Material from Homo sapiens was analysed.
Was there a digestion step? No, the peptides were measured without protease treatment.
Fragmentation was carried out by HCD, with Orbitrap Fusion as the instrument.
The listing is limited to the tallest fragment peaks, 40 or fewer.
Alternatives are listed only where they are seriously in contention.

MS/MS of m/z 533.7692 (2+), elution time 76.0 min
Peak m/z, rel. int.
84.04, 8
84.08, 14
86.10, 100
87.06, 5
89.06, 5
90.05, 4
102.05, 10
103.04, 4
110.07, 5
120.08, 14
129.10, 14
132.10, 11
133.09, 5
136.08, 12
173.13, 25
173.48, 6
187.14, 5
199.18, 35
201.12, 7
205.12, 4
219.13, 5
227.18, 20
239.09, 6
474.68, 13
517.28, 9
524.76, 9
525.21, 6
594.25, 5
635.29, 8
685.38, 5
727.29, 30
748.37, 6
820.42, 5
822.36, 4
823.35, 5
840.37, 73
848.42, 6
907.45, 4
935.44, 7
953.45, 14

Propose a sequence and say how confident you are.
  LLSELEYEA (prob. 95%)

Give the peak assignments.
90.05	y1
840.37	y7
953.45	y8
227.18	b2
685.38	b6
822.36	y7-H2O
935.44	y8-H2O
199.18	a2
524.76	prec-H2O++
173.13	internal LS-CO
201.12	internal LS
84.04	imm(E-H2O)
86.10	imm(L/I)
102.05	imm(E)
136.08	imm(Y)

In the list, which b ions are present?
b2 and b6.

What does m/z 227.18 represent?
Assignment for m/z 227.18: b2, i.e. the first 2 residues (LL), charge 1+.